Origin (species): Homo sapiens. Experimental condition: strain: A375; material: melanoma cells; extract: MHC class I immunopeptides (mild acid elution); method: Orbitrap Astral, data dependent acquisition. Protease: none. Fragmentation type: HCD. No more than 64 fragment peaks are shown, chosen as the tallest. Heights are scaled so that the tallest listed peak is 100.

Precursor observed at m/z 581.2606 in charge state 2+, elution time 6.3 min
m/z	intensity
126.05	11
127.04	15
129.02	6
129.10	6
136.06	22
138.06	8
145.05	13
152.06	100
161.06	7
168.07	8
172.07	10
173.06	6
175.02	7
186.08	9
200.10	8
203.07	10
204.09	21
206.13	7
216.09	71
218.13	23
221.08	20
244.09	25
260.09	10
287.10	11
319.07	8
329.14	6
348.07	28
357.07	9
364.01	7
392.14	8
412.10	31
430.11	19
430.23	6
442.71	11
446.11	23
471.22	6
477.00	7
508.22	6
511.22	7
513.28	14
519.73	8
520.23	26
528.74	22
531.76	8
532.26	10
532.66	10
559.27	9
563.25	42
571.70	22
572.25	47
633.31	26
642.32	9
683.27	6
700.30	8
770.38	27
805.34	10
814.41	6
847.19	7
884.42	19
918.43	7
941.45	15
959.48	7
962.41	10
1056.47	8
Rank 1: GGEIREQNGDS
Match confidence: 99%
Modifications: none
Formula: C44H72N16O21
Calculated mass: 1160.5058 Da
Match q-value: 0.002
Source protein: Cytochrome b-c1 complex subunit 2, mitochondrial (UQCRC2, P22695)
Position in protein: 255-265
Species: Homo sapiens
Order not shown by the fragments: G1-E3
Fragment assignments: 203.07 y2-H2O, 221.08 y2, 244.09 b3, 260.09 y3-H2O, 287.10 int NGD, 392.14 y4, 442.71 b8²⁺, 471.22 b9²⁺, 513.28 b5, 519.73 b10-H2O²⁺, 520.23 b10-NH3²⁺, 528.74 b10²⁺, 572.25 p-H2O²⁺, 642.32 b6, 770.38 b7, 805.34 y7, 884.42 b8, 918.43 y8, 941.45 b9, 1056.47 b10